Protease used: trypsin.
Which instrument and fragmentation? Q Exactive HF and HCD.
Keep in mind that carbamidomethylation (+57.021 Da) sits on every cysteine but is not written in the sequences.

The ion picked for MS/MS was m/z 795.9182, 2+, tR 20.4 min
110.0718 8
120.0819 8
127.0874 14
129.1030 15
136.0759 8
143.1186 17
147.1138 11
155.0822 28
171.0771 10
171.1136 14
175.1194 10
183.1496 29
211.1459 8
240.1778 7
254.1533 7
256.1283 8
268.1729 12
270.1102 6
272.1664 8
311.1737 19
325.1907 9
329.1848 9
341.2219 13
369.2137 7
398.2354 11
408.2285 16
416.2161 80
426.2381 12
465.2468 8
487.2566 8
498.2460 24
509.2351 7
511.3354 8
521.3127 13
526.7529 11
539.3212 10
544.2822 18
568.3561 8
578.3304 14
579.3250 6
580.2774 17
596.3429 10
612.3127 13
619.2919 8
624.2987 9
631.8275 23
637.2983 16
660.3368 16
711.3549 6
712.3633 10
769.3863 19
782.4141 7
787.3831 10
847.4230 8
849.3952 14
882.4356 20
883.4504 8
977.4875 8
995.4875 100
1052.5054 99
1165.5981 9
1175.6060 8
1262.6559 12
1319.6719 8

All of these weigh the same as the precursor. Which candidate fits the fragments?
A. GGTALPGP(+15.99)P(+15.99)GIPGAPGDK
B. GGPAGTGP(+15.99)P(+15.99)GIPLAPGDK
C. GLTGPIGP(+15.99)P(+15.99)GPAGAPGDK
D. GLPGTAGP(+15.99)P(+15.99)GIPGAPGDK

Answer: C

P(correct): 0.90
Annotated peaks:
147.1138 → y1
416.2161 → y4
487.2566 → y5
544.2822 → y6
712.3633 → y8
769.3863 → y9
882.4356 → y10
995.4875 → y11
498.2460 → y11 2+
1052.5054 → y12
526.7529 → y12 2+
1165.5981 → y13
1262.6559 → y14
631.8275 → y14 2+
1319.6719 → y15
660.3368 → y15 2+
171.1136 → b2
272.1664 → b3
329.1848 → b4
426.2381 → b5
539.3212 → b6
596.3429 → b7
1175.6060 → b14
129.1030 → y1-H2O
977.4875 → y11-H2O
254.1533 → b3-H2O
311.1737 → b4-H2O
408.2285 → b5-H2O
521.3127 → b6-H2O
578.3304 → b7-H2O
143.1186 → a2
127.0874 → internal GP-CO
155.0822 → internal GP
171.0771 → internal GP(+15.99)
183.1496 → internal PI-CO
211.1459 → internal PI
256.1283 → internal TGP
270.1102 → internal PGD
325.1907 → internal GPIG
369.2137 → internal LTGP
509.2351 → internal P(+15.99)P(+15.99)GPAG